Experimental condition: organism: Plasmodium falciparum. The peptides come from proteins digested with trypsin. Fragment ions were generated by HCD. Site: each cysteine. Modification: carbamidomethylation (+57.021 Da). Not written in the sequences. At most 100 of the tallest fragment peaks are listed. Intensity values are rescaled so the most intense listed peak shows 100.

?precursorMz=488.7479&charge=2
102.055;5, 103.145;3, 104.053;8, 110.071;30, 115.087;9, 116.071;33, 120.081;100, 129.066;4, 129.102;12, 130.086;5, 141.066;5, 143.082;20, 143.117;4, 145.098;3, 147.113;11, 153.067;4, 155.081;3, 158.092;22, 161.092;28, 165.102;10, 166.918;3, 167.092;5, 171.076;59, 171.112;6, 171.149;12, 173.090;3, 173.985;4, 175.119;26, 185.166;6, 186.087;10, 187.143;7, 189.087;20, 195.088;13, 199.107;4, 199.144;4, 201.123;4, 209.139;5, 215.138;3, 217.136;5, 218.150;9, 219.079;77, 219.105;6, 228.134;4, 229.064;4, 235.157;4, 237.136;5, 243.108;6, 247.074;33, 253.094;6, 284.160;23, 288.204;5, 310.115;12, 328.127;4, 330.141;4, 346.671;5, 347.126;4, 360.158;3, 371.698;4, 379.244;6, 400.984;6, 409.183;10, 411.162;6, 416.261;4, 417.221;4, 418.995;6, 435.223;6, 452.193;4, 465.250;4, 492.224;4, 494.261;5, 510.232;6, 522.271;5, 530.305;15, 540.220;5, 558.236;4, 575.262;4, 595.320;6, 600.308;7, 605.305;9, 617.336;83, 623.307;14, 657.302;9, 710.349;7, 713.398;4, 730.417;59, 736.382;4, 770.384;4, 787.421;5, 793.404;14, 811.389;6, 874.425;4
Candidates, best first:
1. DMLSNQIR: 99%
Modifications: none | Chemical formula: C39H69N13O14S | Mass error: +0.5 ppm | Bond coverage: 6 of 7 | Observed mass: 975.481 Da
Annotation: y5 617.336; a2 219.079; y6 730.417; b2 247.074; y1 175.119; y1-NH3 158.092; y4 530.305; imm. M 104.053; y5-NH3 600.308; y2 288.204; b2-H2O 229.064; y6-NH3 713.398; internal SNQ 330.141; y3 416.261; b3 360.158